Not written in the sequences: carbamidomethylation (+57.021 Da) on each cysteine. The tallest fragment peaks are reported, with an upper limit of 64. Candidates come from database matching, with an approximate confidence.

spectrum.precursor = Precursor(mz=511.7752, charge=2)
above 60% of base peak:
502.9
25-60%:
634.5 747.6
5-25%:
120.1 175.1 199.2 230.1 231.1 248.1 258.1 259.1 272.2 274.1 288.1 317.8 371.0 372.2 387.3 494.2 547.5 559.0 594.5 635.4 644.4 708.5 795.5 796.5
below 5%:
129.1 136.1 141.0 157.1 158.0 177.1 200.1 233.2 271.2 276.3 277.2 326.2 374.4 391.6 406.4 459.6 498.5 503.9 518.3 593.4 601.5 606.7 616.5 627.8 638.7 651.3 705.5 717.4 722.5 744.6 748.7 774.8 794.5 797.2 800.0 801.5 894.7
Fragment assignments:
| m/z | ion |
|---|---|
| 175.1 | y1 +R |
| 288.1 | y2 +L |
| 387.3 | y3 +V |
| 547.5 | y4 +C |
| 634.5 | y5 +S |
| 747.6 | y6 +L |
| 894.7 | y7 +F |
| 276.3 | b2 +QF |
| 157.1 | y1-H2O |
| 271.2 | y2-NH3 |
| 616.5 | y5-H2O |
| 258.1 | b2-H2O |
| 717.4 | b6-H2O |
| 248.1 | a2 |
| 502.9 | precursor-H2O++ |
| 120.1 | imm. F |
| 635.4 | y5 iso1 |
| 748.7 | y6 iso1 |
Peptide call: QFLSCVLR (prob. 99%)
PTMs: only the fixed ones; Formula: C45H75N13O12S; Mass error: -2.0 ppm; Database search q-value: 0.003; Organism: Methylorubrum extorquens; Observed mass: 1021.536 Da

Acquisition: Sample: Methylorubrum extorquens PA1. The sample: strain: PA1; material: bacterial cells. Proteins were subjected to digestion with trypsin. Note that the data were acquired on Orbitrap Fusion with HCD fragmentation. Fragment m/z values are accurate only to about 0.5.